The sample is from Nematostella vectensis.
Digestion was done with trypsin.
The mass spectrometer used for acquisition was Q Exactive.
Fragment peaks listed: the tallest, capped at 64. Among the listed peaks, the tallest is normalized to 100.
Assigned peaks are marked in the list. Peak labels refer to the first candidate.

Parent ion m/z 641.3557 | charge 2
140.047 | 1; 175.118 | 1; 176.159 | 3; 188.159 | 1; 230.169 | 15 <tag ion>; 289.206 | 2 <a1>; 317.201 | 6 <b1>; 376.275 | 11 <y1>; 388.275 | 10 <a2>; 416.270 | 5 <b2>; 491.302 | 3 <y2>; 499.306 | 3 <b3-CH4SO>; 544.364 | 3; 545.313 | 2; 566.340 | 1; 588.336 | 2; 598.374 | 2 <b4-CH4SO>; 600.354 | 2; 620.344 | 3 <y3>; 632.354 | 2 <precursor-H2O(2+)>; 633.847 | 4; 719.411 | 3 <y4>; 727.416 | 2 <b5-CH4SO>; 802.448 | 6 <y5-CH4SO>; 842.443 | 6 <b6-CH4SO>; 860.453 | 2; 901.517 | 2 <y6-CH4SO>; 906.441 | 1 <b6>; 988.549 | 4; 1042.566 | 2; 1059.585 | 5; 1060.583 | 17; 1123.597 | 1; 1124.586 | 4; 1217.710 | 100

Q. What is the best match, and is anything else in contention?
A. [TMT6plex]-SVM[Oxidation]VEDK[TMT6plex]
Chance of being right: 0.90